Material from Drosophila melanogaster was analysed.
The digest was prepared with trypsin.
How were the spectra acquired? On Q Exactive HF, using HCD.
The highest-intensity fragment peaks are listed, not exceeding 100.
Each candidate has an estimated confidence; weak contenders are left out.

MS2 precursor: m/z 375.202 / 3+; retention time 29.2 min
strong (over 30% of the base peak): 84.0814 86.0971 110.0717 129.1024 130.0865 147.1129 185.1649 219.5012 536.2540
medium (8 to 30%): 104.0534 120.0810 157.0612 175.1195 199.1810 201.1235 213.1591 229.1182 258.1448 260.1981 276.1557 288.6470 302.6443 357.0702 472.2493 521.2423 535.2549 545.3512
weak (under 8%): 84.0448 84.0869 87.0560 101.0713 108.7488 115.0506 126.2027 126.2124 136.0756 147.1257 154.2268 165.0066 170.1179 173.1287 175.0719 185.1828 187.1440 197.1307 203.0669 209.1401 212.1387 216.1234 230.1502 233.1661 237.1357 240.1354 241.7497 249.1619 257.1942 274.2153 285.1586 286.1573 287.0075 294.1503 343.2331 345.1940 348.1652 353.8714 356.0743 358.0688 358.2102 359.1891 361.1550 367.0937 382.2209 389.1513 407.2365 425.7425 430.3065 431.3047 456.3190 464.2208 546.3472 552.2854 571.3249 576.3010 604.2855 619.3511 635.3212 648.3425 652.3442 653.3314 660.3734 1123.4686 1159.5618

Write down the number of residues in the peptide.
The peptide has 9 residues.

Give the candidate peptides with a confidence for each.
1. HVETHLLM[+15.9949]K (prob. 90%)

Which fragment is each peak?
147.1129 y1, 294.1503 y2, 407.2365 y3, 237.1357 b2, 604.2855 b5, 302.6443 b5++, 359.1891 b6++, 129.1024 y1-H2O, 130.0865 y1-NH3, 230.1502 y2-CH4SO, 343.2331 y3-CH4SO, 456.3190 y4-CH4SO, 348.1652 b3-H2O, 209.1401 a2, 353.8714 parent-CH4SO+++, 84.0448 immonium E-H2O, 84.0814 immonium K-NH3, 86.0971 immonium L/I, 104.0534 immonium M, 110.0717 immonium H

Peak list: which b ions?
b2, b5 and b6.